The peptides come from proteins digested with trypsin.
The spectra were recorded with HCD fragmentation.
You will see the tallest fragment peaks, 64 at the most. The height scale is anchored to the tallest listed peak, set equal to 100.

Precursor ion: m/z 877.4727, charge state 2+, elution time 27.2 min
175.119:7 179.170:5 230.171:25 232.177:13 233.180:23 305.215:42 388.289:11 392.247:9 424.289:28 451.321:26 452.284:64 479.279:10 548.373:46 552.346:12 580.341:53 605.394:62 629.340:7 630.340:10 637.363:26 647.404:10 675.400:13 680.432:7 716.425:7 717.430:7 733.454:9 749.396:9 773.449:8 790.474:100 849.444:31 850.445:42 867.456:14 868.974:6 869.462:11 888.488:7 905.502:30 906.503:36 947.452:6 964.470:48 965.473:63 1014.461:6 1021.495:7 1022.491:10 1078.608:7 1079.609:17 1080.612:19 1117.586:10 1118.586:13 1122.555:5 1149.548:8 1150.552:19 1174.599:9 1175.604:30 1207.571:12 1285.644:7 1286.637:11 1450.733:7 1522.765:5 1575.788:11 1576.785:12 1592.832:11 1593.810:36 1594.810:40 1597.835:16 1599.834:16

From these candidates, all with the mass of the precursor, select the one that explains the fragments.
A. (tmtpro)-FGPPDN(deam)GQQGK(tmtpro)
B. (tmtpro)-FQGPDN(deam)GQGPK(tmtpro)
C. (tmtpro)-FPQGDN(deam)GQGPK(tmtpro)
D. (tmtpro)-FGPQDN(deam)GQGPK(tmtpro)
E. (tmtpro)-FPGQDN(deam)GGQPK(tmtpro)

Select B ((tmtpro)-FQGPDN(deam)GQGPK(tmtpro)).

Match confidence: almost certain
Fragment ions: 790.474: y5, 452.284: b1, 605.394: y3, 580.341: b2, 964.470: b6, 548.373: y2, 305.215: intact tag, 849.444: b5, 905.502: y6, 424.289: a1, 637.363: b3, 451.321: y1, 1118.586: y8 isotope, 552.346: a2, 1117.586: y8, 733.454: y4, 1174.599: y9, 773.449: y5-NH3, 1149.548: b8, 1021.495: b7, 1285.644: y10-NH3, 716.425: y4-NH3, 947.452: b6-NH3